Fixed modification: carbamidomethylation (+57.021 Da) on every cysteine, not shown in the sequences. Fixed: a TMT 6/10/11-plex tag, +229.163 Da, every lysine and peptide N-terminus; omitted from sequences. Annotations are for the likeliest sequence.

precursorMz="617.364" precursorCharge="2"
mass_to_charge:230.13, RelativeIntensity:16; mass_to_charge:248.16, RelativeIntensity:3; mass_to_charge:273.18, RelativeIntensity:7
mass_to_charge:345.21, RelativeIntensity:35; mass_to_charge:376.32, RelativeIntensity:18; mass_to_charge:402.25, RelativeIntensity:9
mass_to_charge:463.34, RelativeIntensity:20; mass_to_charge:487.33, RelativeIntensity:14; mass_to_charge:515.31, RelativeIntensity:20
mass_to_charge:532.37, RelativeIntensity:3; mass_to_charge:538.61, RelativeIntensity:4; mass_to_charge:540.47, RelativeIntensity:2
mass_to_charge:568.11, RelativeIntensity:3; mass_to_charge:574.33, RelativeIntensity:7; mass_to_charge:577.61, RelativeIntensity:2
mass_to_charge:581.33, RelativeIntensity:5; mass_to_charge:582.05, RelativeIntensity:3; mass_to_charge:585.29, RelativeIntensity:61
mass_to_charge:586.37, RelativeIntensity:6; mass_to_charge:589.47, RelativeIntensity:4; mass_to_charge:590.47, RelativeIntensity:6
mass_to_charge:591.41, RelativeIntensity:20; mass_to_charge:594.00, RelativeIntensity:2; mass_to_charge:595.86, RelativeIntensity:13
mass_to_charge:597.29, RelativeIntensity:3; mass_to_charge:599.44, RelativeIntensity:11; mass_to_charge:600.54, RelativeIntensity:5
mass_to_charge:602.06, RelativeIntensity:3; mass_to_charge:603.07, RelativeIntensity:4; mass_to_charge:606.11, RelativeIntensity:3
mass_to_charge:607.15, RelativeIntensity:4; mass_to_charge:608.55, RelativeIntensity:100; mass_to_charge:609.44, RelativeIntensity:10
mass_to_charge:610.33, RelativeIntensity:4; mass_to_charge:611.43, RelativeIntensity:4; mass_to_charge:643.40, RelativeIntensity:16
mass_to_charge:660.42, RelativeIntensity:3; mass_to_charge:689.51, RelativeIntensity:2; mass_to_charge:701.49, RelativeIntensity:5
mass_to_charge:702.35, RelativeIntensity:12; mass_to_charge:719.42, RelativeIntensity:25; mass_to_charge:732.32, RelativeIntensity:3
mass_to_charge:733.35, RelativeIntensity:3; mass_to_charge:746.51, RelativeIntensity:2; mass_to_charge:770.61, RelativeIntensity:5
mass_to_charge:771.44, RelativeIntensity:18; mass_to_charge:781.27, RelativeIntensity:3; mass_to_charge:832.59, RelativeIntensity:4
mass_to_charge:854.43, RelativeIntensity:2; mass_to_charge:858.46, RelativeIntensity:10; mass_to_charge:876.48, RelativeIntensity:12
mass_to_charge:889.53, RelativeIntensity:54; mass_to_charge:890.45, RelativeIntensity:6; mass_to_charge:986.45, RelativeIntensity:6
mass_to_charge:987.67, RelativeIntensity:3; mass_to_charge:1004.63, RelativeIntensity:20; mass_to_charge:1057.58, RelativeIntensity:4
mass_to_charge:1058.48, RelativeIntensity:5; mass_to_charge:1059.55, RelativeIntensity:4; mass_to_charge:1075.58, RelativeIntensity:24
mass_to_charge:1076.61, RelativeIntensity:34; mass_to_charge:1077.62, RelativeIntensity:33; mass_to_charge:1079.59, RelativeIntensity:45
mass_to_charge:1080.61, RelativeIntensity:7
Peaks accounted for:
345.21 b1
376.32 y1
402.25 b2
463.34 y2
487.33 a3
515.31 b3
574.33 y3-NH3
591.41 y3
608.55 precursor-H2O²⁺
643.40 b4
701.49 y4-H2O
702.35 y4-NH3
719.42 y4
771.44 b5
832.59 y5
858.46 b6
889.53 y6
890.45 y6 iso1
Candidate peptides:
1. DGLQQSK (confidence 0.99)
Mods: only the fixed ones
Chemical formula: C47[13C]8H94N12[15N]2O17
Calculated monoisotopic mass: 1232.7130 Da
Cleavages seen: 6 of 6
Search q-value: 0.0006
Protein: Choline/ethanolamine kinase (CHKB, Q9Y259)
Position in protein: 21-27
Species: Homo sapiens

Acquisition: Derived from Homo sapiens. Experimental condition: fraction: 18. Digestion protease: trypsin. Mass spectrometer Orbitrap Fusion Lumos, fragmentation CID. Fragments were measured at unit resolution, so match them within 0.5 m/z.